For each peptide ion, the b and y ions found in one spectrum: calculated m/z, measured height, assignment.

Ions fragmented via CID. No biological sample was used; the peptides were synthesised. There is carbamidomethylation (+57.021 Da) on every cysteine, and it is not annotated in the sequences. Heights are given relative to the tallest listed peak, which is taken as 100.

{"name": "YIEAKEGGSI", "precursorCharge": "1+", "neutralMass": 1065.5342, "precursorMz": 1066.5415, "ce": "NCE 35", "masses": [333.177,406.197,462.219,477.234,590.314,605.329,661.352,734.372,790.394,791.393,848.415,903.478,935.447], "heights": [1,13,3,31,36,24,67,100,42,35,40,2,72], "label": ["y4","b3","y5","b4","y6","b5","y7","b6","y8","b7","b8","y9","b9"]}

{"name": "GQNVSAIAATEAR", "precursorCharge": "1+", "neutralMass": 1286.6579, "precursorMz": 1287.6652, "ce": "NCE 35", "masses": [375.199,399.199,476.246,486.231,547.283,557.268,618.321,670.352,731.405,741.389,802.442,812.426,889.474,913.474,988.542,1042.516,1102.585,1113.553,1230.644], "heights": [7,24,35,10,41,19,51,32,56,51,69,45,70,18,100,24,86,55,20], "label": ["y3","b4","y4","b5","y5","b6","y6","b7","y7","b8","y8","b9","y9","b10","y10","b11","y11","b12","y12"]}

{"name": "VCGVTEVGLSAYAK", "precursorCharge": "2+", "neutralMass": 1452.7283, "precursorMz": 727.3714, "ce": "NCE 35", "masses": [218.150,260.106,317.128,355.198,381.213,416.196,452.250,469.253,517.244,539.282,569.311,597.822,646.286,652.366,677.837,709.388,745.355,802.376,808.456,915.460,937.499,1002.492,1038.547,1073.530,1137.615,1194.636,1236.593,1307.630,1354.667], "heights": [2,16,16,1,6,22,12,1,3,23,1,1,17,11,24,77,17,6,32,16,25,6,100,4,8,62,5,5,1], "label": ["y2","b2","b3","y7 2+","y3","b4","y4","y9 2+","b5","y5","y11 2+","y12 2+","b6","y6","y13 2+","y7","b7","b8","y8","b9","y9","b10","y10","b11","y11","y12","b12","b13","y13"]}

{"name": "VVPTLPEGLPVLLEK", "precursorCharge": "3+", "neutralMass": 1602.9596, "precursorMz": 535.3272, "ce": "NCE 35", "masses": [195.123,199.144,276.155,296.197,301.200,349.726,389.239,397.245,406.268,434.779,499.300,502.324,510.329,547.826,601.392,607.381,654.892,698.445,703.419,736.424,793.445,811.529,868.550,906.529,997.593], "heights": [1,11,2,1,1,89,5,2,5,4,7,5,8,29,2,1,1,100,79,2,5,3,4,19,1], "label": ["y3 2+","b2","y2","b3","y5 2+","y6 2+","y3","b4","y7 2+","y8 2+","y9 2+","y4","b5","y10 2+","y5","b6","y12 2+","y6","y13 2+","b7","b8","y7","y8","b9","y9"]}

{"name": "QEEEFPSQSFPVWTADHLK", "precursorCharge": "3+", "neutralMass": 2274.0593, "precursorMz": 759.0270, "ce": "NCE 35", "masses": [258.108,260.197,387.151,397.256,435.727,485.261,512.283,516.194,533.788,583.320,607.322,650.838,663.262,684.367,758.383,806.910,847.347,870.447,880.444,944.965,969.515,975.405,1008.442,1009.486,1062.438,1064.984,1066.568,1209.506,1213.636,1300.668,1306.559,1405.627,1428.727], "heights": [2,1,2,2,3,1,3,4,21,4,6,6,4,19,1,100,3,11,49,15,3,2,1,12,2,3,28,3,3,3,2,1,1], "label": ["b2","y2","b3","y3","y7 2+","y8 2+","y4","b4","y9 2+","y5","y10 2+","y11 2+","b5","y6","y13 2+","y14 2+","b7","y7","y15 2+","y16 2+","y8","b8","b17 2+","y17 2+","b9","b18 2+","y9","b10","y10","y11","b11","b12","y12"]}